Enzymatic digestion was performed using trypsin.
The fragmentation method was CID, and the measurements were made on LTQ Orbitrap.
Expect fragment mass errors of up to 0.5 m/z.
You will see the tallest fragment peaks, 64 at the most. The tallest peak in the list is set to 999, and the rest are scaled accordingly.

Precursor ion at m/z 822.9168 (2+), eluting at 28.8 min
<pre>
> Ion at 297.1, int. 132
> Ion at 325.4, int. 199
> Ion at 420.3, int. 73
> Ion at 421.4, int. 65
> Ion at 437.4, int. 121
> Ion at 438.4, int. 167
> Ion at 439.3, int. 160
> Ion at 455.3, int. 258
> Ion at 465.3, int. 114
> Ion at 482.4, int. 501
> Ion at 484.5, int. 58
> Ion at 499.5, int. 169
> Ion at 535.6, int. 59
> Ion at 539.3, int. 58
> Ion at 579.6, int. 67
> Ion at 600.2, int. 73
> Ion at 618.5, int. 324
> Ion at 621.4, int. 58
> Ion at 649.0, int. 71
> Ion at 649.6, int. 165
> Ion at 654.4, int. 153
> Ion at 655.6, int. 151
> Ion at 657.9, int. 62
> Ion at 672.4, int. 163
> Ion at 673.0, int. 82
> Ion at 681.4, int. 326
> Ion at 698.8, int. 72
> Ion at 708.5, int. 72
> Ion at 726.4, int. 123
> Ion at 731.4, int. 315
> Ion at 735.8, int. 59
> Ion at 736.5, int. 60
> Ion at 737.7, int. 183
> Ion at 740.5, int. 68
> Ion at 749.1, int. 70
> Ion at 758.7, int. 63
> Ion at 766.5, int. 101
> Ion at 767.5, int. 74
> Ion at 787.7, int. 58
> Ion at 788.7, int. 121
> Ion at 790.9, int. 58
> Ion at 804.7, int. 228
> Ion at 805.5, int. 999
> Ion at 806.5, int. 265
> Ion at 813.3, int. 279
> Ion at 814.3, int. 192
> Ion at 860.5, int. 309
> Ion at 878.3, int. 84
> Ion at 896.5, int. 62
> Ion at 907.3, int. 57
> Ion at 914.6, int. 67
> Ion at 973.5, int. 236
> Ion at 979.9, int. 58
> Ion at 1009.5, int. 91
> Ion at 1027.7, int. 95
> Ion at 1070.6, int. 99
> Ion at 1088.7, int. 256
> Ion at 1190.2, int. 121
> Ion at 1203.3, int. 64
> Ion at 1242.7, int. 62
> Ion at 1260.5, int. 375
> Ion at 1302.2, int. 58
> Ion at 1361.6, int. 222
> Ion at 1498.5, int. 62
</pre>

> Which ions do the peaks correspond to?
- 455.3: y4
- 618.5: y5 +Y
- 731.4: y6 +L
- 860.5: y7 +E
- 973.5: y8 +L
- 1088.7: y9 +D
- 1260.5: y11 +GD
- 681.4: y12²⁺ +T
- 766.5: y14²⁺ +GI
- 672.4: b7
- 914.6: b9 +LE
- 1027.7: b10 +L
- 437.4: y4-H2O
- 600.2: y5-H2O
- 1070.6: y9-H2O
- 1242.7: y11-H2O
- 539.3: b6-H2O
- 654.4: b7-H2O
- 896.5: b9-H2O
- 1009.5: b10-H2O
- 1361.6: y12 or b13

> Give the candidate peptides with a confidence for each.
LGITGDDLELYGNHK
Probability: 0.99

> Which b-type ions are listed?
b7, b9 and b10.

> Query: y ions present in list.
y4, y5, y6, y7, y8, y9, y11, y12 and y14.

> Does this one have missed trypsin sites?
None.